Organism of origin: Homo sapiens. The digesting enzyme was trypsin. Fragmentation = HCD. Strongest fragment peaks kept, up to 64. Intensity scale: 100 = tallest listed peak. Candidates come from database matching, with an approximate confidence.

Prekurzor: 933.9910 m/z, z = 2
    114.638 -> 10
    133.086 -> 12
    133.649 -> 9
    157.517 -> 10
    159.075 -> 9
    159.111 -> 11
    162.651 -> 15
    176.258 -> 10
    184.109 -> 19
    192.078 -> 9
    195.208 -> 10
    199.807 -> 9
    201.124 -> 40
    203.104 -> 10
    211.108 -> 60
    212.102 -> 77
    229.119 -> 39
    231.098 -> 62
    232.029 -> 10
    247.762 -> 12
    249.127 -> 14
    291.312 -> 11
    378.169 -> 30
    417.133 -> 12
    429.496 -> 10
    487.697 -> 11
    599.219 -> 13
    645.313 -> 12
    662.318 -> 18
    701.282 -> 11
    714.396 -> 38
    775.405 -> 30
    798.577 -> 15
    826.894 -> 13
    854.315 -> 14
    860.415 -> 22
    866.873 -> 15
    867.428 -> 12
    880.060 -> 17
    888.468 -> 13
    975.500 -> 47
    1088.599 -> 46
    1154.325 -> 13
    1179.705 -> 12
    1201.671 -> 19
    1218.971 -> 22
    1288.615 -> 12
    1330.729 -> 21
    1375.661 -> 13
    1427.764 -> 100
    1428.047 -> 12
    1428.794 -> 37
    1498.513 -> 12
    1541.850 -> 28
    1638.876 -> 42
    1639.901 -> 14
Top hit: [Acetyl]-VSPNPELLSLLQNSEGK [confident, 99%]
Molecular formula: C81H135N21O29
Share of listed intensity explained: 50%
Backbone bonds with an ion: 9 of 16
Protein match: Synaptopodin-2 (SYNPO2, Q9UMS6)
Residues: 704-720
Organism: Homo sapiens
Residues the ladder does not order: V1-S2, P3-N4, Q12-K17
Fragment assignments:
1427.764: y13
212.102: int(PN)
211.108: b2-18
975.500: y9
1088.599: y10
1638.876: y15
201.124: a2
229.119: b2
714.396: y13(2+)
775.405: y7
1330.729: y12
1201.671: y11
184.109: int(PN-28)
662.318: y6
888.468: y8